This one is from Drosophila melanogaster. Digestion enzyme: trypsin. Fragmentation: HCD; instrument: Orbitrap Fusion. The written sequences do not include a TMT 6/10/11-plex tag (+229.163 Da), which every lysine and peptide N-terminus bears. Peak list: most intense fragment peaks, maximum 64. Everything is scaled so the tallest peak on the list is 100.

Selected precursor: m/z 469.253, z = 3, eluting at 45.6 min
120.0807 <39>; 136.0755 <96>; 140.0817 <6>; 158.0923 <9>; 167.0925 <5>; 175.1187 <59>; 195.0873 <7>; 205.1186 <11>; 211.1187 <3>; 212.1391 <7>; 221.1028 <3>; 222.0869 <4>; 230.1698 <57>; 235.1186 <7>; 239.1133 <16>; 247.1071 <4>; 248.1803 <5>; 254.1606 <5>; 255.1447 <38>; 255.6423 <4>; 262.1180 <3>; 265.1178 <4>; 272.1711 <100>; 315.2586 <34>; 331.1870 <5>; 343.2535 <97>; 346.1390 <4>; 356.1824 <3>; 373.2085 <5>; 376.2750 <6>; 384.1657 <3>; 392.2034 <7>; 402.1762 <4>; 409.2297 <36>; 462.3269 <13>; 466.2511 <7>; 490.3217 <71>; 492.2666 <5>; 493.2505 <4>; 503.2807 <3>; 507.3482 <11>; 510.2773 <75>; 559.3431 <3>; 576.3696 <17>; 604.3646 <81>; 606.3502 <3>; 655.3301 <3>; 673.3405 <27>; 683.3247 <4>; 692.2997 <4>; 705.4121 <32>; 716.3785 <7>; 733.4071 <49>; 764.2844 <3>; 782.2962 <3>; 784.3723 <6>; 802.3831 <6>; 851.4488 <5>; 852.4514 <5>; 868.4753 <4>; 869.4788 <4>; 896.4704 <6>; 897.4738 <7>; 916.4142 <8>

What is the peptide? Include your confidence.
LFNEYTHPR
Confidence in the match: confident, 99%

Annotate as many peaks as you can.
y2 (272.1711); b1 (343.2535); Y immonium (136.0755); b3 (604.3646); y4 (510.2773); b2 (490.3217); y1 (175.1187); whole tag (230.1698); b4 (733.4071); F immonium (120.0807); y2-NH3 (255.1447); y3 (409.2297); a1 (315.2586); a4 (705.4121); y5 (673.3405); a3 (576.3696); internal TH (239.1133); a2 (462.3269); y3 2+ (205.1186); y1-NH3 (158.0923); internal HP (235.1186); b4-NH3 (716.3785); y3-NH3 (392.2034); y6-H2O (784.3723); y6 (802.3831); b5 (896.4704); y4-H2O (492.2666); y2-H2O (254.1606); a5 iso1 (869.4788); a5 (868.4753); y4-NH3 (493.2505); internal YTH (402.1762); internal YT-H2O (247.1071); y4 2+ (255.6423); internal YT (265.1178); internal TH-CO (211.1187); internal YTH-H2O (384.1657); internal FN (262.1180); y5-H2O (655.3301); internal TH-H2O (221.1028)

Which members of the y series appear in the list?
y1, y2, y3, y4, y5 and y6.